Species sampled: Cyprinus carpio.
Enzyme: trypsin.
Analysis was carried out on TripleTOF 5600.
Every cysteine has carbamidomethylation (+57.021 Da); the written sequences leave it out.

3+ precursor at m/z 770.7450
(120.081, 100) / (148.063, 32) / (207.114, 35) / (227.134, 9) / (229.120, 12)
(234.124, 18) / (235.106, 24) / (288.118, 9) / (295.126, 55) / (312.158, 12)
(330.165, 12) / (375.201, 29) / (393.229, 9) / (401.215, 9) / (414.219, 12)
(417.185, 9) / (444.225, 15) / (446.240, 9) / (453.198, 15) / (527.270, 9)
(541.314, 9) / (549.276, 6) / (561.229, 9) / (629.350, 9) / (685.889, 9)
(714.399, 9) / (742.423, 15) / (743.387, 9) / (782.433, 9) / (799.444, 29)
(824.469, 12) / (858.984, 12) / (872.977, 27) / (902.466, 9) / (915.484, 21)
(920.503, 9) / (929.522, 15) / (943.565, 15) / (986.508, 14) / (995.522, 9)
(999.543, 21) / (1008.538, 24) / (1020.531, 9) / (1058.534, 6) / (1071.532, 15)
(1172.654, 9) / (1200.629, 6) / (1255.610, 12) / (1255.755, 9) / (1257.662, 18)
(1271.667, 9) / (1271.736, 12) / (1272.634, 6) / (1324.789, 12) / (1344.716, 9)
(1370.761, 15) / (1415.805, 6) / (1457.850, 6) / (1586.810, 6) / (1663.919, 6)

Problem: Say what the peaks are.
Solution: y1 +E at 148.063 | y2 +F at 295.126 | y4 +AS at 453.198 | b3 +ISE at 330.165 | b9 at 915.484 | b12 +KEV at 1271.667 | b13 +V at 1370.761 | b13^2 at 685.889 | b14^2 +L at 742.423 | b15^2 +N at 799.444 | b16^2 +F at 872.977 | b17^2 +L at 929.522 | b19^2 +AS at 1008.538 | b3-18 at 312.158 | b17-18^2 at 920.503 | b19-18^2 at 999.543 | int SF-28 at 207.114 | int EV at 229.120 | int SF at 235.106 | int SEA at 288.118 | int LNF at 375.201 | int NFLA at 446.240 | Imm-F at 120.081

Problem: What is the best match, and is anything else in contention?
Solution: ISEASDAKLKEVVLNFLASFE
Confidence: 99%
Also possible: nothing close

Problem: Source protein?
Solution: ATP synthase subunit alpha (LOC109045953, A0A8C2L3U7), residues 573 to 593 (other genes whose proteins hold it: 4).